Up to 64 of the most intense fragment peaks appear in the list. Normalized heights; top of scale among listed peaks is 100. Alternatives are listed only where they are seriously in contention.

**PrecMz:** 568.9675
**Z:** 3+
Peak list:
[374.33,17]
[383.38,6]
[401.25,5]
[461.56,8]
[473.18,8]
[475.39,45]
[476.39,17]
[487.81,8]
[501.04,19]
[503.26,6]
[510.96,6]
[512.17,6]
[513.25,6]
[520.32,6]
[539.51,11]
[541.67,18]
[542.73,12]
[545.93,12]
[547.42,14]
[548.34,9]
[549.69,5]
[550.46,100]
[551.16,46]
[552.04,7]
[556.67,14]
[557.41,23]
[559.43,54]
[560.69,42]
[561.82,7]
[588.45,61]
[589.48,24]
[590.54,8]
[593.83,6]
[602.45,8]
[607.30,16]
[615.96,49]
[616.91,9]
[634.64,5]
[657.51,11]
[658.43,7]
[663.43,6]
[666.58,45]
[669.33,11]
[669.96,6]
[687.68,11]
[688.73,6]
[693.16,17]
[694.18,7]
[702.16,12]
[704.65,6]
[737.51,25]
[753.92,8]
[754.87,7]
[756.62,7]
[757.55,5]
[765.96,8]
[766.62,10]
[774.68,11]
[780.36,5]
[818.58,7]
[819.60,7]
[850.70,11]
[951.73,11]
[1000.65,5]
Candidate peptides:
- KSQSNSADISVLTAQR, probability 99%
Elemental formula: C69H121N23O27
Precursor mass error: +0.3 ppm
Bonds covered: 7 of 15
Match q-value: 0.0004
From protein: Amine oxidase domain-containing protein (SELMODRAFT_439136, D8R2P3)
Precursor neutral mass: 1703.881 Da
Fragment assignments:
y(3): 374.33
y(4): 475.39
y(5): 588.45
y(7): 774.68
b(8): 818.58
b(11)++: 559.43
b(12)++: 615.96
b(13)++: 666.58
b(14)++: 702.16
b(15)++: 765.96
y(7)-H2O: 756.62
b(10)-H2O++: 501.04
b(11)-H2O++: 550.46
b(13)-H2O++: 657.51
b(14)-H2O++: 693.16
y(4) isotope: 476.39
y(5) isotope: 589.48

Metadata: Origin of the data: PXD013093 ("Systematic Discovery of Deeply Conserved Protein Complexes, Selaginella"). Organism(s): Selaginella moellendorffii. The sample: run type: fraction series; material: green tissue; extract: native protein extract, size exclusion chromatography; fraction: SEC fraction 33. enzyme=trypsin. The spectra were recorded on Orbitrap Fusion Lumos. Fragments were measured at unit resolution, so match them within 0.5 m/z.